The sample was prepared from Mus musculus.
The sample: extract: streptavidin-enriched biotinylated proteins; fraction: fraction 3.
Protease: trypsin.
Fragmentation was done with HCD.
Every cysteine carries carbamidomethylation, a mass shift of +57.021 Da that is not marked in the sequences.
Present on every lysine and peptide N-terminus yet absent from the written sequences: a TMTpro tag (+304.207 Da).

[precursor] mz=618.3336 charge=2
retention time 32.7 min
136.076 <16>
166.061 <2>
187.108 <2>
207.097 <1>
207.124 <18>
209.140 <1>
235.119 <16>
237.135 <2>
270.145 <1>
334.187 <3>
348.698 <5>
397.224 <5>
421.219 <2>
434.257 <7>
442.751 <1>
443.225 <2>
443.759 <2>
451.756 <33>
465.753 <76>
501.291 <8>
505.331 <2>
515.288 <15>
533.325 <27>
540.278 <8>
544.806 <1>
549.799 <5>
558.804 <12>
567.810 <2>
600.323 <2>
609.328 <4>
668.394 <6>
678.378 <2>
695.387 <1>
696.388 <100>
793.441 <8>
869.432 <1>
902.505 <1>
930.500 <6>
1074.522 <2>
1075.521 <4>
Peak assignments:
207.10 y2
443.23 y4
540.28 y5
434.26 b1
533.33 b2
696.39 b3
793.44 b4
930.50 b5
465.75 b5^2
515.29 b6^2
558.80 b7^2
678.38 b3-H2O
549.80 b7-H2O^2
505.33 a2
668.39 a3
902.51 a5
609.33 prec-H2O^2
187.11 internal VS
207.12 internal PH-CO
209.14 internal HV-CO
235.12 internal PH
237.14 internal HV
334.19 internal PHV
421.22 internal PHVS
136.08 imm Y
Match: EVYPHVST, probability 99%
Modified residues: only the fixed ones
Chemical formula: C50[13C]7H87N11[15N]2O17
Theoretical neutral mass: 1234.6518 Da
Mass error: +0.7 ppm
Share of listed intensity explained: 83%
Cleavages seen: 7 of 7
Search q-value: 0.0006
Source protein: Cullin-associated NEDD8-dissociated protein 1 (Cand1, Q6ZQ38)
Protein positions: 289-296
Neutral mass: 1234.653 Da
Cleavage: one end was not made by the enzyme
Order not fixed by the main ion series: none